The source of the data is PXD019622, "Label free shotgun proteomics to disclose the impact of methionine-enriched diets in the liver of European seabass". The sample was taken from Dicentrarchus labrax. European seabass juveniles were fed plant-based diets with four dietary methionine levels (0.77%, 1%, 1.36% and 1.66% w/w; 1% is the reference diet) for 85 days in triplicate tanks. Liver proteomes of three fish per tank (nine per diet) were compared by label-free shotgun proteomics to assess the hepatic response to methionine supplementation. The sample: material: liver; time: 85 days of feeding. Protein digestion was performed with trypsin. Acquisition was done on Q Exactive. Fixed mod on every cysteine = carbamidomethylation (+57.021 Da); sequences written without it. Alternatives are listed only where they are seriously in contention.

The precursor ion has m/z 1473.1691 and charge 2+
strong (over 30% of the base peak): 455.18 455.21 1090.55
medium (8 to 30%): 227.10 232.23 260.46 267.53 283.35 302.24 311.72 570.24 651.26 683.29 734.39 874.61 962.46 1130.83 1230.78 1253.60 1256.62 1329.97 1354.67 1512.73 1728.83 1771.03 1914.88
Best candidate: (ac)-ADPELDFTTGESGASATYPMQCSALRK
Confidence in the match: 90%
Lower-ranked matches: none
Modified residues: acetylation on the N-terminus; Chemical formula: C124H193N33O46S2; Theoretical neutral mass: 2944.3219 Da; Precursor mass error: +0.6 ppm; Cleavages seen: 7 of 26; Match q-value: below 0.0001
Fragment ions:
- 455.18: b4
- 455.21: int. DPEL
- 683.29: b6
- 734.39: y6
- 1090.55: y9
- 1253.60: y10
- 1354.67: y11
- 1512.73: y13